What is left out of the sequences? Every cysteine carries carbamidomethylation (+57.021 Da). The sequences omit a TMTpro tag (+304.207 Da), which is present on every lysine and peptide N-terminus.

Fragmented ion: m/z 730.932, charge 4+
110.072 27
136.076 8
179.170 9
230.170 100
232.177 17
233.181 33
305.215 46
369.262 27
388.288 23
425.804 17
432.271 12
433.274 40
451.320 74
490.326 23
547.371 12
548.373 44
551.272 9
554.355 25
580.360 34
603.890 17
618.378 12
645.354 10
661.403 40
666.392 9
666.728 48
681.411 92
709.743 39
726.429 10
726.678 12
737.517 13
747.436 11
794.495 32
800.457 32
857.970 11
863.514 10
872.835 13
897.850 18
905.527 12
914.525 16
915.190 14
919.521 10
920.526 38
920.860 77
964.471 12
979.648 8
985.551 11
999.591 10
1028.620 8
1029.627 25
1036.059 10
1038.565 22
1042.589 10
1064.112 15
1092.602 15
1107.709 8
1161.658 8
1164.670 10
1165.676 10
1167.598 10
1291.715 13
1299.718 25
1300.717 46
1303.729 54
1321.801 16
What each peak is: 451.320 (y1 +K) | 580.360 (y2 +E) | 681.411 (y3 +T) | 794.495 (y4 +I) | 1038.565 (y6 +DE) | 1167.598 (y7 +E) | 800.457 (y8++ +K) | 857.970 (y9++ +D) | 1036.059 (y12++ +EQV) | 1092.602 (y13++ +I) | 737.517 (b1 +K) | 369.262 (b1++) | 425.804 (b2++ +I) | 979.648 (b3 +E) | 490.326 (b3++) | 1107.709 (b4 +Q) | 554.355 (b4++) | 603.890 (b5++ +V) | 1321.801 (b6 +D) | 661.403 (b6++) | 999.591 (b9++ +KED) | 666.728 (b9+++) | 1064.112 (b10++ +E) | 709.743 (b10+++) | 747.436 (b11+++ +I) | 905.527 (y5-H2O) | 726.429 (precursor-H2O++++) | 726.678 (precursor-NH3++++) | 305.215 (cleaved tag)
Candidates, best first:
1. KIEQVDKEDEITEK (0.99)
PTMs: only the fixed ones | Chemical formula: C104[13C]28H222N22[15N]8O41 | Theoretical neutral mass: 2919.6911 Da | Bonds covered: 13 of 13 | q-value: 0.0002 | From protein: Nucleolar protein 58 (NOP58, Q9Y2X3) | Location: 444-457 | Neutral mass: 2919.699 Da | Residues the ladder does not order: none

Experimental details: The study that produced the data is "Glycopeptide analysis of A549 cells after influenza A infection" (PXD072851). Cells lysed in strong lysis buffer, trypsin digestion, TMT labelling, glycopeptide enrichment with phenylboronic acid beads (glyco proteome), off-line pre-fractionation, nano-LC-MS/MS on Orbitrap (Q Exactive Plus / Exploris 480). Experimental condition: organism: Homo sapiens; influenza A virus; strain: A549; material: cells; fraction: F13. Peptides were produced with trypsin as the protease. Fragmentation: HCD.